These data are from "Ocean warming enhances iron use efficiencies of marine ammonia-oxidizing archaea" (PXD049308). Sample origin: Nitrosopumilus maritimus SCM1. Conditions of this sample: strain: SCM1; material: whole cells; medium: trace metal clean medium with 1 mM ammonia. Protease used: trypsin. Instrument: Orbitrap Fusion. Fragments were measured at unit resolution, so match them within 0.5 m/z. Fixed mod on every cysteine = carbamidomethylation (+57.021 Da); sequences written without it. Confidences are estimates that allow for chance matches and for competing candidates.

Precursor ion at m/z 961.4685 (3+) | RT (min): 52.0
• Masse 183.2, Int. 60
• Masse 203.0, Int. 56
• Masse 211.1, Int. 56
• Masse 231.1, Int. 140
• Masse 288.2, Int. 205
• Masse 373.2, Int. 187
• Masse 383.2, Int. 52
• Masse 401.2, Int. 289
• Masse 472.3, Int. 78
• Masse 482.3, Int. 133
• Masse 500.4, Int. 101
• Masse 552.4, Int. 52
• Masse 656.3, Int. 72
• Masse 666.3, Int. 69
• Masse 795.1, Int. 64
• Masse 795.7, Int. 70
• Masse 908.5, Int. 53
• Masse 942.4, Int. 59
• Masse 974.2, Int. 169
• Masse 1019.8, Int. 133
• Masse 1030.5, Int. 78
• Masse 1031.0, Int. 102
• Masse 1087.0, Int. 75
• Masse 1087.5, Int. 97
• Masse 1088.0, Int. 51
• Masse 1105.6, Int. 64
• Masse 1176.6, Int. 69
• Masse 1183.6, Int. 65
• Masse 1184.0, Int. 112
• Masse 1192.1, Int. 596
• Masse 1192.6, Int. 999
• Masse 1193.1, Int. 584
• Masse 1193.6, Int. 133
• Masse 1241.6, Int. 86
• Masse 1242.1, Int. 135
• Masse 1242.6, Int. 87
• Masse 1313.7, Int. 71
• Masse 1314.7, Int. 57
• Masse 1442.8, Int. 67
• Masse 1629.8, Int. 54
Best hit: TEGLVPLLGCDVWEHAYYLNYQNK, very high, 99%
Modified residues: only the fixed ones | Calculated mass: 2881.3745 Da | Share of listed intensity explained: 47% | Protein's organism: Nitrosopumilus maritimus | Neutral mass: 2881.384 Da | Stretches of unproven order: T1-E2, P6-L7, G9-W13, Y18-L19, Y21-K24
Matched peaks: 203.0 [a2]; 231.1 [b2]; 288.2 [b3]; 373.2 [a4]; 383.2 [b4-H2O]; 401.2 [b4]; 482.3 [b5-H2O]; 500.4 [b5]; 552.4 [y4]; 666.3 [y5]; 795.1 [y19^3]; 942.4 [y7]; 1030.5 [y16^2]; 1087.0 [y17^2]; 1105.6 [y8]; 1176.6 [y9]; 1184.0 [y19-NH3^2]; 1192.1 [y19^2]; 1241.6 [y20^2]; 1313.7 [y10]; 1314.7 [y10 13C]; 1442.8 [y11]